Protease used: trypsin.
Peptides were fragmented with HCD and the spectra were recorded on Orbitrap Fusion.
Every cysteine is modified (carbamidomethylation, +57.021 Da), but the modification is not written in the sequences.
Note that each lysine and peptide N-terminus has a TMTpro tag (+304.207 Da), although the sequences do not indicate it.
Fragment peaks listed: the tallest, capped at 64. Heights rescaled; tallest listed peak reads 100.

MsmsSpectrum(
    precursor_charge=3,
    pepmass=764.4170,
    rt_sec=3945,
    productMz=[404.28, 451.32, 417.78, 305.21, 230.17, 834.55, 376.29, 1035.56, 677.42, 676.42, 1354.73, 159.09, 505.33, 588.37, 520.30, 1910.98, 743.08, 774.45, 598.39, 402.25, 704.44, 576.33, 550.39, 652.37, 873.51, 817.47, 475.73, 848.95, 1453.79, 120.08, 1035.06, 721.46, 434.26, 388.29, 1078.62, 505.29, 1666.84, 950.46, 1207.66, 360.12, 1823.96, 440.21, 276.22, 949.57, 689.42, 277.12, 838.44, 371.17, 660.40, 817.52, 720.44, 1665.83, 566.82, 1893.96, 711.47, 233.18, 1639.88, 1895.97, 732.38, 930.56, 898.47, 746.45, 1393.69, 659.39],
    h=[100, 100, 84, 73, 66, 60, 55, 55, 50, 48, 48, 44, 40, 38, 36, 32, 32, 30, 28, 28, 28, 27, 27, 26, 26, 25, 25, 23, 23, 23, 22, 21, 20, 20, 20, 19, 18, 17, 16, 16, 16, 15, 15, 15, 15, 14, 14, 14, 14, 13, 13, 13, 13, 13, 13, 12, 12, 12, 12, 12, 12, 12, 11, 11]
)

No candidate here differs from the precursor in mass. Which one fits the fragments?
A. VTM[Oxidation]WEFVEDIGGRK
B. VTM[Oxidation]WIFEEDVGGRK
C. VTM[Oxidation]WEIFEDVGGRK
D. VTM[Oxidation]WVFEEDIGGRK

Answer: D, VTM[Oxidation]WVFEEDIGGRK. The b and y ion matches total 12 for A, 8 for B, 8 for C and 14 for D.

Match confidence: confident, 99%
Peak assignments:
- b1, 404.28
- y1, 451.32
- y5²⁺, 417.78
- cleaved tag, 305.21
- y5, 834.55
- a1, 376.29
- y9, 1354.73
- W immonium, 159.09
- b2, 505.33
- b3-CH4SO, 588.37
- p-CH4SO³⁺, 743.08
- b4-CH4SO, 774.45
- y4-NH3, 704.44
- b3, 652.37
- b5-CH4SO, 873.51
- y10, 1453.79
- F immonium, 120.08
- y4, 721.46
- y7, 1078.62
- y8, 1207.66
- y13-CH4SO, 1823.96
- y6, 949.57
- internal-FE, 277.12
- b4, 838.44
- y5-NH3, 817.52
- y11, 1639.88
- b9-CH4SO, 1393.69